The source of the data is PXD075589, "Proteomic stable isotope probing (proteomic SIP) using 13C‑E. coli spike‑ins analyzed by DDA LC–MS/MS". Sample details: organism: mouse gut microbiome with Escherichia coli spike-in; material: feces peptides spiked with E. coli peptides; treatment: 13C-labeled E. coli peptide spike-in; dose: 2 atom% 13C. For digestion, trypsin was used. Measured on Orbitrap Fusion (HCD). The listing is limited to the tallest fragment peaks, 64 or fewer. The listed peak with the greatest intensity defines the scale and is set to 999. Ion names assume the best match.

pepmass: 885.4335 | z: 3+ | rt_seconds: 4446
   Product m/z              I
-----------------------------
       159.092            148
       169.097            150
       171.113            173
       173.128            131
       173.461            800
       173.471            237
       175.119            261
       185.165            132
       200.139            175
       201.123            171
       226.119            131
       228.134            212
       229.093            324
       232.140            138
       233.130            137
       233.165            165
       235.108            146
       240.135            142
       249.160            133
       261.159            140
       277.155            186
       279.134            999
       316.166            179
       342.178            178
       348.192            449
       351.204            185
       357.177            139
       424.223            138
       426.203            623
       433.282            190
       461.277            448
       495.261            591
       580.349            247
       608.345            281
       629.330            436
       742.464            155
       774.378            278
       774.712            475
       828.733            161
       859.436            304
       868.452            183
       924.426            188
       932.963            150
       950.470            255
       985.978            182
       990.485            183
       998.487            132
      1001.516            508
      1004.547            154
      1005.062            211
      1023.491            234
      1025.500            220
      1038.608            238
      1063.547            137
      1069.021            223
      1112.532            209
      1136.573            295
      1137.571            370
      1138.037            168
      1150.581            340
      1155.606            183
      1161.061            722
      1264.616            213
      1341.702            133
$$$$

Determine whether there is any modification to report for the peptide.
None.

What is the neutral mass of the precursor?
A neutral mass of 2653.279 Da follows from (m/z − 1.00728) × 3.

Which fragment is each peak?
y21^2: 1161.061
y21^3+i: 774.712
y10: 1150.581
y15^2: 859.436
y21^3: 774.378
y1: 175.119
y8: 950.470
y19^2: 1069.021
y18^2: 1025.500
y20^2: 1112.532
b3-H2O: 316.166
b2: 171.113
y22^3: 828.733
y16^2: 932.963
y2: 232.140
y9: 1063.547

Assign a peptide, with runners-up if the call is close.
GIYPSSANFTTDLHSLGQYIQEGR (0.99)